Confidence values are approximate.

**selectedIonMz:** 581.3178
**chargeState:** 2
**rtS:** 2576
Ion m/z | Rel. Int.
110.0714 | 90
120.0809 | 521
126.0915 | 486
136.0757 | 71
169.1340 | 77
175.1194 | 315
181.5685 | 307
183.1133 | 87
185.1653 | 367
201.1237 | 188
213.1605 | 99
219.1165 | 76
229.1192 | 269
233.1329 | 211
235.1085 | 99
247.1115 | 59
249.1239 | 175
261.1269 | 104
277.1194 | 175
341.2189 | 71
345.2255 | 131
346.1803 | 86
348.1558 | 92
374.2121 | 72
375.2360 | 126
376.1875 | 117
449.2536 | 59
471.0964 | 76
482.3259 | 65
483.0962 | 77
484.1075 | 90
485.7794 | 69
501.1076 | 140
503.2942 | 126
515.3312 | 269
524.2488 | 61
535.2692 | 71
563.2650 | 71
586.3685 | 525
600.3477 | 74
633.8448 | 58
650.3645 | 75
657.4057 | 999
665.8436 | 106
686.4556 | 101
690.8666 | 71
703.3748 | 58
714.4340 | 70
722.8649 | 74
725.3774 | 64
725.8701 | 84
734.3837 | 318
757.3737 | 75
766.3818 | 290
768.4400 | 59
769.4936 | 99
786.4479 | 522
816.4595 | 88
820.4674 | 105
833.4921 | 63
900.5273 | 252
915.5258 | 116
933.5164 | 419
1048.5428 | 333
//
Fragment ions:
mz,ion
657.4057,y5
586.3685,y4
786.4479,y6
120.0809,Imm-F
126.0915,Imm-K(ac)-NH3
933.5164,y7
1048.5428,y8
175.1194,y1
229.1192,b2
515.3312,y3
201.1237,a2
277.1194,internal FE
249.1239,internal FE-CO
345.2255,y2
376.1875,b3
348.1558,internal FEA
341.2189,internal K(ac)K(ac)
768.4400,y6-H2O
ID: LDFEAAK(ac)K(ac)R [fairly high]
Mods: acetylation on K7 and acetylation on K8 | Formula: C52H84N14O16 | Intensity explained: 53% | Bond coverage: 8 of 8 | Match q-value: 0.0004 | Protein: eIF-2-alpha kinase GCN2 (GCN2, P15442) | Protein positions: 1243-1251 | Species: Saccharomyces cerevisiae | Order not shown by the fragments: none

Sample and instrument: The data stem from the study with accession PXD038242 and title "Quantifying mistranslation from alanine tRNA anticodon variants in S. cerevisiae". The sample is from Saccharomyces cerevisiae. Sample conditions: material: cells; medium: medium lacking leucine and uracil. Digestion: trypsin. The fragmentation method was HCD, and the measurements were made on Orbitrap Eclipse.